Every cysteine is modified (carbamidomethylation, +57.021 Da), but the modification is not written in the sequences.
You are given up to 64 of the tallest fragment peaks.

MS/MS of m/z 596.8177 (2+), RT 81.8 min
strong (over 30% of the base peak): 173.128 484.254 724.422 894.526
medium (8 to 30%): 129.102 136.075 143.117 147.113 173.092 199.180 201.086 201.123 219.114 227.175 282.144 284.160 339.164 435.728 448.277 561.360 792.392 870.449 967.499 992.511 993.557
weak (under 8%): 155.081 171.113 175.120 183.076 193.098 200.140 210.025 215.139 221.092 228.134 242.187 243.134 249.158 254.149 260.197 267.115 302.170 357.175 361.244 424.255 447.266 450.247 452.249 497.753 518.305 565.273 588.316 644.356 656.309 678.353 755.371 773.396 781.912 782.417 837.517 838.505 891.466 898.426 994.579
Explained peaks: 173.128 a2, 792.392 y6, 201.123 b2, 992.511 y8, 284.160 b3-H2O, 891.466 y7, 565.273 y4, 175.120 y1, 450.247 y3, 678.353 y5, 302.170 b3
Ranked matches: {"SLTVNLDFQR": "near certain"}
Monoisotopic mass: 1191.6248 Da
Precursor error: -3.3 ppm
Share of listed intensity explained: 17%
Protein: Acid ceramidase (Asah1, A0A9J7EZ11)
Location: 239-248
Organism: Cricetulus griseus
Precursor neutral mass: 1191.621 Da
Probably mixed in: EAVGIYISTLK, charge 2, m/z 597.34; its peaks: 147.113 y1, 201.086 b2, 260.197 y2, 357.175 b4, 361.244 y3, 448.277 y4, 561.360 y5, 724.422 y6, 894.526 y8

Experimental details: organism=Cricetulus griseus. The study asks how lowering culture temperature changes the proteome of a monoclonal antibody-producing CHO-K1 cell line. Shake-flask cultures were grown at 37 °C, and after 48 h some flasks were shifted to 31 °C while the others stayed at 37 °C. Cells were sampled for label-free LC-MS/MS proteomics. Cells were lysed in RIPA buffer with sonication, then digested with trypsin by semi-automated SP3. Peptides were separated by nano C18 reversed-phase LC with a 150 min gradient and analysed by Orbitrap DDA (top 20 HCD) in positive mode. Sample conditions: strain: CHO-K1 (monoclonal antibody producing); material: cells; medium: SFM-II; treatment: temperature shift to 31 °C. The protein sample was treated with trypsin for digestion. Instrument = Orbitrap Eclipse; fragmentation = HCD.